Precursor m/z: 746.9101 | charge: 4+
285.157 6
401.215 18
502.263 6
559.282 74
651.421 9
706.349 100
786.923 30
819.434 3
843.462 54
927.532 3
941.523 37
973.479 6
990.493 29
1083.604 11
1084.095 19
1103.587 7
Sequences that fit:
* AKGPALLFEKPTGFDIPVLGNLFGTPER - 90%
PTMs: none | Molecular formula: C140H218N34O38 | Precursor mass error: -2.0 ppm | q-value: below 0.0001 | From protein: 3-octaprenyl-4-hydroxybenzoate carboxy-lyase (ubiD, Q88CG8) | Position in protein: 42-69 | Taxon: Pseudomonas putida | Neutral mass: 2983.611 Da
Labelled peaks: y3 = 401.215 | y4 = 502.263 | y5 = 559.282 | y6 = 706.349 | y7 = 819.434 | y9 = 990.493 | y10 = 1103.587 | b7 = 651.421 | b9 = 927.532 | b15^2 = 786.923 | b16^2 = 843.462 | b18^2 = 941.523 | b21^2 = 1083.604 | y9-NH3 = 973.479 | int LGN = 285.157

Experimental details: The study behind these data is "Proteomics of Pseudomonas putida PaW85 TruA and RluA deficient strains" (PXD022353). Species sampled: Pseudomonas putida KT2440. Conditions of this sample: strain: PaW85 (KT2440 isogenic); material: whole cells; genotype: rluA deletion; medium: M9 glucose + casamino acids; time: mid-log phase. The proteins underwent trypsin digestion. Instrument: LTQ Orbitrap XL.